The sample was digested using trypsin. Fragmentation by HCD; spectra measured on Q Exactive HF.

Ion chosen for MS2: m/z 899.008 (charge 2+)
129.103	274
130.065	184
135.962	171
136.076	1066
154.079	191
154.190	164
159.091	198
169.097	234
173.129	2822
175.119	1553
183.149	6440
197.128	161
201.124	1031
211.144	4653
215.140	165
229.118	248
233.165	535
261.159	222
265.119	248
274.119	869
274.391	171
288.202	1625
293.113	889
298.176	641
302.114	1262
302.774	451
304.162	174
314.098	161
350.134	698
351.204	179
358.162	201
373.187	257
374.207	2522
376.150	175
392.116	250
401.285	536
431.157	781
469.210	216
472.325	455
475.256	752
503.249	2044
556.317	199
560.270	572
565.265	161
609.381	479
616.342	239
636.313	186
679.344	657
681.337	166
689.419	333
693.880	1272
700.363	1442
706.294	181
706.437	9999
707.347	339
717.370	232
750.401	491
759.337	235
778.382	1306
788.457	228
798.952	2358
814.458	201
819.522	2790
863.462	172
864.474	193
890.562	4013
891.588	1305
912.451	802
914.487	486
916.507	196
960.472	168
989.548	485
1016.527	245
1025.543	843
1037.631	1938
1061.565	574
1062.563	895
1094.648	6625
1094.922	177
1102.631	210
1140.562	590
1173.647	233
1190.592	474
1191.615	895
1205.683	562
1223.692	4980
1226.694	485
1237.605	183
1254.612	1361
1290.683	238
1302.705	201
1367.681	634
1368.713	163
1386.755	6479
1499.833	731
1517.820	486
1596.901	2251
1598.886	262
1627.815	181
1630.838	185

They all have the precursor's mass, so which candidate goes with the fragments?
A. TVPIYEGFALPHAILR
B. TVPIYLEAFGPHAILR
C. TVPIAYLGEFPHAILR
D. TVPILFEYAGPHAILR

Answer: A, TVPIYEGFALPHAILR.

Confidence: 0.99
Fragment ions: imm Y 136.076, a2 173.129, y1 175.119, int(PI-CO) 183.149, int(VP) 197.128, b2 201.124, int(PI) 211.144, int(YE-CO) 265.119, y2 288.202, int(YE) 293.113, b3 298.176, int(YEG) 350.134, int(PIY) 374.207, y3 401.285, y4 472.325, int(PIYE) 503.249, b5-H2O 556.317, int(PIYEG) 560.270, y5 609.381, y6-NH3 689.419, y12++ 693.880, y6 706.437, y14++ 798.952, y7 819.522, y8 890.562, b9-H2O 960.472, y9 1037.631, y10 1094.648, y11-H2O 1205.683, y11 1223.692, y12 1386.755, y13 1499.833, y14 1596.901